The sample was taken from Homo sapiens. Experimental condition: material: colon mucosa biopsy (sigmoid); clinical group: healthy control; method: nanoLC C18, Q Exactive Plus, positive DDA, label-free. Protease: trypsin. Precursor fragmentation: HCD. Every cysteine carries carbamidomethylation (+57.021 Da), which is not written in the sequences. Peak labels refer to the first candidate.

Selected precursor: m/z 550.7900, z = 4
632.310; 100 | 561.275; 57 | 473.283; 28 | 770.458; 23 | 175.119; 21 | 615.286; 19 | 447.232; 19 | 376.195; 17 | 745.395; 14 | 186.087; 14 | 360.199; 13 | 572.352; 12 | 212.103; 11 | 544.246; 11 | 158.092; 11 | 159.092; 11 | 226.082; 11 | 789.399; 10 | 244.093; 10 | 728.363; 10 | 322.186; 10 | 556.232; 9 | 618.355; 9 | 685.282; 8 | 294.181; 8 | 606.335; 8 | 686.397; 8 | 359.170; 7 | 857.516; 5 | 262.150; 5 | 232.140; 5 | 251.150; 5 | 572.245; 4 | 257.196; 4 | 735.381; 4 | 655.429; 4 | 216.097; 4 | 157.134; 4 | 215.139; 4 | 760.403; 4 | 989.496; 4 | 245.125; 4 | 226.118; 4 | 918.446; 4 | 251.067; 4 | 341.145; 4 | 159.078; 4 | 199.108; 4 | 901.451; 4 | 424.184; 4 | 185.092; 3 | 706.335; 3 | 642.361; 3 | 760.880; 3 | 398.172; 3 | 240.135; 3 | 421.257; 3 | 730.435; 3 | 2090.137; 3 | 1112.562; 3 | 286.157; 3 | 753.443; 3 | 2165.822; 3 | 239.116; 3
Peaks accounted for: 175.12 y1, 262.15 y2, 376.20 y3, 447.23 y4, 561.28 y5, 632.31 y6, 745.40 y7, 257.20 b2, 655.43 b5, 770.46 b6, 158.09 y1-NH3, 245.13 y2-NH3, 359.17 y3-NH3, 544.25 y5-NH3, 615.29 y6-NH3, 728.36 y7-NH3, 706.34 y13-H2O++, 186.09 int(AN), 212.10 int(PN), 216.10 int(TN), 226.08 int(NE-H2O), 244.09 int(NE), 286.16 int(VW), 341.15 int(PNE), 685.28 int(PNETNE), 159.09 imm W
Possible identities: {"KKVWLDPNETNEIANANSR as its M+1 isotope": 0.75, "KKVWLDPNETN(+0.98)EIANANSR": 0.10}
Organism: Homo sapiens